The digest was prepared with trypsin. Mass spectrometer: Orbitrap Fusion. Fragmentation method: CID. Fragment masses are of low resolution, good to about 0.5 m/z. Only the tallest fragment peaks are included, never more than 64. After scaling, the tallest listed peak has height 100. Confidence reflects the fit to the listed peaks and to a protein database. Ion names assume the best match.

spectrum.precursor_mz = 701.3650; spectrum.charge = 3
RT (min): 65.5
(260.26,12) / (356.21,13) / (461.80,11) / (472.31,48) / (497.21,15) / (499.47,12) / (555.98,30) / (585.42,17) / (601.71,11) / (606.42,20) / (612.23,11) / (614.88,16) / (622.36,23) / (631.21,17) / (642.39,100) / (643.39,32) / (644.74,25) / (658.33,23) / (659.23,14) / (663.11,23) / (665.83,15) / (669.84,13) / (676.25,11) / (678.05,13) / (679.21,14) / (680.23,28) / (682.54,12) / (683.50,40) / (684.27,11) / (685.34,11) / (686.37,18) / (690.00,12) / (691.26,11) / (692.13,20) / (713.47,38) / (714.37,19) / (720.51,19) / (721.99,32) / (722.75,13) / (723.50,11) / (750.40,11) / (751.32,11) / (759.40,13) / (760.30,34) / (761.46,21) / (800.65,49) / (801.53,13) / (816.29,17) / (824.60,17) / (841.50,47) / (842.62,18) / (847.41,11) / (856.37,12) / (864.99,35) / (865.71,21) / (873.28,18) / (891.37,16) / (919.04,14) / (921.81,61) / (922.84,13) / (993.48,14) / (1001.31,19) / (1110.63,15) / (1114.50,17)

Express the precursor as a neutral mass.
In daltons, 2101.073, from (m/z − 1.00728) × 3.

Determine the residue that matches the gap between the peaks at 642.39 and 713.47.
Delta = 71.08; match: alanine (A) (residue mass 71.04).

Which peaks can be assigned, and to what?
260.26 y2 +LK; 472.31 y4 +PD; 585.42 y5 +L; 642.39 y6 +G; 713.47 y7 +A; 841.50 y8 +Q; 606.42 y11 2+ +KLE; 663.11 y12 2+ +L; 720.51 y13 2+ +D; 800.65 y14 2+ +C[Carbamidomethyl]; 864.99 y15 2+ +E; 891.37 b7; 631.21 b10 2+ +KLE; 759.40 b13 2+ +QAG; 356.21 b3-H2O; 760.30 b6-H2O; 1114.50 b9-H2O; 622.36 b10-H2O 2+; 686.37 b11-H2O 2+; 721.99 b12-H2O 2+; 750.40 b13-H2O 2+ or a6; 921.81 y16 2+ or b16 2+; 643.39 y6 13C; 714.37 y7 13C; 761.46 b6-H2O 13C; 842.62 y8 13C

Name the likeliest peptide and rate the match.
EMLEC[Carbamidomethyl]DLKLEQAGLPDLK (0.99)

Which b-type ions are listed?
b7, b10 and b13.

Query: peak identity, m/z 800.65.
m/z 800.65 is assigned as y14 2+, that is, the last 14 residues (CDLKLEQAGLPDLK), charge 2+.

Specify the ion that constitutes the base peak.
The peak at m/z 642.39 belongs to y6, i.e. the last 6 residues (GLPDLK), charge 1+.